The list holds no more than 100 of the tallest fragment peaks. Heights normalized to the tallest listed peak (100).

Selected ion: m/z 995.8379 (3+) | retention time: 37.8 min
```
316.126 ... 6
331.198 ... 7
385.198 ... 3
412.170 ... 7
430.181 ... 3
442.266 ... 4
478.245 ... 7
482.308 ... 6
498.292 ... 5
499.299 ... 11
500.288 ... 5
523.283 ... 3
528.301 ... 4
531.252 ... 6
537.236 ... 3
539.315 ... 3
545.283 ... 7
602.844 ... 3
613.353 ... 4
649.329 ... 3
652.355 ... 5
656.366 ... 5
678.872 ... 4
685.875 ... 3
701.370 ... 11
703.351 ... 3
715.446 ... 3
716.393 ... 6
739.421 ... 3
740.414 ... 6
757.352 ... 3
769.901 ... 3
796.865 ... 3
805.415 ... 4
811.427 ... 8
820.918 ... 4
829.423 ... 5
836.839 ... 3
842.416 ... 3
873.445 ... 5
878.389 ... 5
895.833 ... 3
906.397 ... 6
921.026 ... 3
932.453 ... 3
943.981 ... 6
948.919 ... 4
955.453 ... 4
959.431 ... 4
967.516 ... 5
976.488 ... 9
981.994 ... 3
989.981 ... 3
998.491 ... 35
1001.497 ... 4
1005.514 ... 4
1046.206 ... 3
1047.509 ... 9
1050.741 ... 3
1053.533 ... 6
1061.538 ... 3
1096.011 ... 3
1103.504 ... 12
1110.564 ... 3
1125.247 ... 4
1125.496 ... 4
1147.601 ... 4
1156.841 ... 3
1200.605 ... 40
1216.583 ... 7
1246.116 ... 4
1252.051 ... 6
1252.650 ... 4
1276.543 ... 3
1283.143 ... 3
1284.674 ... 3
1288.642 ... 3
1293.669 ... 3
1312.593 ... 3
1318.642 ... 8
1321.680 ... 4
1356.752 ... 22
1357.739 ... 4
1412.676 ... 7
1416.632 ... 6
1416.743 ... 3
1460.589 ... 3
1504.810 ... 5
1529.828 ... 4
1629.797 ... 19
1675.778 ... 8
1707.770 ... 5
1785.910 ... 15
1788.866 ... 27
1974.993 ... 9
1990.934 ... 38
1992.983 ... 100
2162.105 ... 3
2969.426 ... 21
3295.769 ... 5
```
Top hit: [+43.0058]-SVLRPSQFGGQPC[+57.0215]TAPLVAFQPC[+57.0215]IPSK
Match probability: 0.35
Neutral mass: 2984.492 Da
Peak annotations:
b19-NH3: 1992.983
b11: 1200.605
b9-NH3: 998.491
y12: 1356.752
b15: 1629.797
y16: 1785.910
y6: 701.370
b4: 499.299
y8: 976.488
y9: 1047.509
b7: 811.427
y3: 331.198
y7: 829.423
y12++: 678.872
b19++: 1005.514
b12++: 649.329

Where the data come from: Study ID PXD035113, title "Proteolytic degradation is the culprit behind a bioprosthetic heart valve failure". The sample derives from Homo sapiens. The study asks which factors drive structural valve deterioration of bioprosthetic heart valves fixed with ethylene glycol diglycidyl ether (EGDE) instead of glutaraldehyde. Proteomes of EGDE-treated bioprosthetic valves explanted because of structural valve deterioration were compared with native aortic valves excised for calcific aortic valve disease. The proteins underwent trypsin digestion. Instrument of acquisition: maXis.